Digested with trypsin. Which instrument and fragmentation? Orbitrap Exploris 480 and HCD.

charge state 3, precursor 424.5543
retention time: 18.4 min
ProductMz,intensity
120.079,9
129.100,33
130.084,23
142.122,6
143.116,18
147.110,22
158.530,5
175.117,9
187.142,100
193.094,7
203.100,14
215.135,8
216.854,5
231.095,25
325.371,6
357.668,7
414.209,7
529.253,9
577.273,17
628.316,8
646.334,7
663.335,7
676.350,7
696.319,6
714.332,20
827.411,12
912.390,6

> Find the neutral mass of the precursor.
In daltons, 1270.641, from (m/z − 1.00728) × 3.

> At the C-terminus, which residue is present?
Lysine [K].

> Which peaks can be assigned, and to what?
187.142 -> a2; 129.100 -> y1-H2O; 231.095 -> internal TE; 130.084 -> y1-NH3; 147.110 -> y1; 714.332 -> y6; 577.273 -> y5; 203.100 -> internal TE-CO; 827.411 -> y7; 529.253 -> y9(2+); 215.135 -> b2; 357.668 -> y6(2+); 414.209 -> y7(2+); 696.319 -> y6-H2O

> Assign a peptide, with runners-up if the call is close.
TITEIHTEAEK (0.99)